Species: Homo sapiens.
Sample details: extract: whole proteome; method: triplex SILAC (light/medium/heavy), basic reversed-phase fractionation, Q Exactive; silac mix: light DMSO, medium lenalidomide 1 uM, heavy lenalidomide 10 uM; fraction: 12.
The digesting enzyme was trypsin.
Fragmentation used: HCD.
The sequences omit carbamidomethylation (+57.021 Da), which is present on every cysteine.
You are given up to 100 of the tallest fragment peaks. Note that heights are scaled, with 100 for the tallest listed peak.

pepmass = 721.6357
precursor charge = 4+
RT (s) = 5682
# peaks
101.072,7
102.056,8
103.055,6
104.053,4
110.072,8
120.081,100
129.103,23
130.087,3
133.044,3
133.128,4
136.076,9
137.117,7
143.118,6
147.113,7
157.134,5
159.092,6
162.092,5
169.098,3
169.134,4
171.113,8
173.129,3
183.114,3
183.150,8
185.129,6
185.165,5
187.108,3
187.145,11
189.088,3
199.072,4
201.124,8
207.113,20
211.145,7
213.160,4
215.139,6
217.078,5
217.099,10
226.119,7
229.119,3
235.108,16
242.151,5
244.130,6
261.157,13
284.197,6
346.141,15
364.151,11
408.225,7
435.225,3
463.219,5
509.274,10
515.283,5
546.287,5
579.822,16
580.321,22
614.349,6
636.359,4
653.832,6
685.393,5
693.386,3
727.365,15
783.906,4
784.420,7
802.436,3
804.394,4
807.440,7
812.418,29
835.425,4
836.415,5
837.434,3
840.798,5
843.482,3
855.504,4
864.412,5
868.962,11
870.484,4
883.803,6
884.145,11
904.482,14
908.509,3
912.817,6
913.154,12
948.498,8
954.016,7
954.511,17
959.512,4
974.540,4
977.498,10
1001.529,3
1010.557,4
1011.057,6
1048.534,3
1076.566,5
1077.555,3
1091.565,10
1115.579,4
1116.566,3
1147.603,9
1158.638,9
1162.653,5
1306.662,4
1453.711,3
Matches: {"FSEVSADKLVALGLFSQHFNLATFNK": "confident"}
Modifications: none | Elemental formula: C134H203N33O38 | Monoisotopic mass: 2882.4967 Da | Explained intensity: 71% | Protein's organism: Homo sapiens | Neutral mass: 2882.514 Da | Residues the ladder does not order: S5-K8, S16-Q17, L21-A22
Matched peaks: 120.081 immonium F, 812.418 y14++, 129.103 y1-H2O, 207.113 a2, 954.511 y8, 235.108 b2, 346.141 b3-H2O, 727.365 y12++, 904.482 y16++, 261.157 y2, 913.154 y25+++ isotope, 868.962 y15++, 364.151 b3, 884.145 y24+++ isotope, 217.099 b2-H2O, 977.498 b9, 509.274 y4, 1091.565 y9, 1158.638 y21-H2O++, 1147.603 b11, 201.124 internal EV-CO, 171.113 internal VA, 110.072 immonium H, 102.056 immonium E, 147.113 y1, 954.016 y17++, 408.225 y3, 101.072 immonium Q, 807.440 y7, 244.130 y2-NH3, 1011.057 y18++ isotope, 284.197 internal LVA, 653.832 y11++, 912.817 y25+++, 185.129 internal AL, 143.118 internal VA-CO, 883.803 y24+++, 836.415 a8, 157.134 internal AL-CO, 242.151 internal ALG, 546.287 y9++, 840.798 y23+++, 185.165 internal LV-CO, 1076.566 b10, 864.412 b8, 463.219 b4, 1306.662 y11, 1010.557 y18++, 783.906 y13++, 213.160 internal LV, 130.087 y1-NH3, 435.225 a4, 693.386 y6, 169.098 internal VS-H2O, 229.119 internal EV, 1453.711 y12, 187.108 internal VS